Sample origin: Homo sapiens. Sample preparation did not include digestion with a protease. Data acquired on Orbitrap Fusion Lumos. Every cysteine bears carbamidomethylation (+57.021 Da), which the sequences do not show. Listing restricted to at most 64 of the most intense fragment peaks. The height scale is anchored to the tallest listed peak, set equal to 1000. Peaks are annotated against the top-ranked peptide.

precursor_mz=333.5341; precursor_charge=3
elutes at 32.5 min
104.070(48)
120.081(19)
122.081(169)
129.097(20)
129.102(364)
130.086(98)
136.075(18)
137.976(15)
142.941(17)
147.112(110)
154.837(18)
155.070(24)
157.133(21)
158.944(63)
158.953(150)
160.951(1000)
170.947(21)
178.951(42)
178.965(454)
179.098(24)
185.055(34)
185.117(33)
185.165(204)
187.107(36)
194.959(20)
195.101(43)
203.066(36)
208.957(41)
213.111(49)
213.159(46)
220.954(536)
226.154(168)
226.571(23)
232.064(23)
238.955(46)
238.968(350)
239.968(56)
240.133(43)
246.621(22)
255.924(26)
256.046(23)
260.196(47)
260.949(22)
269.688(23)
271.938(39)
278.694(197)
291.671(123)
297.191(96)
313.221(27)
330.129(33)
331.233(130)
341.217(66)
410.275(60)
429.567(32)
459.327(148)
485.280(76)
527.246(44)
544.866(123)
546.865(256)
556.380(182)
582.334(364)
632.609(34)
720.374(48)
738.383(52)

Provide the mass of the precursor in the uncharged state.
Computed: 997.580 Da. Method: (m/z − 1.00728) × 3.

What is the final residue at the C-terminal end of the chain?
Lysine, written K.

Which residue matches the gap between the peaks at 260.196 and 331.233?
The interval measures 71.037 and matches alanine (A), residue mass 71.037.

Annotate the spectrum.
129.102 [y1-H2O], 130.086 [y1-NH3], 147.112 [y1], 185.165 [a2], 213.159 [b2], 260.196 [y2], 278.694 [y5(2+)], 313.221 [y3-H2O], 331.233 [y3], 459.327 [y4], 556.380 [y5]

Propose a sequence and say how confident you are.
{"IVDDPKALK": "99%"}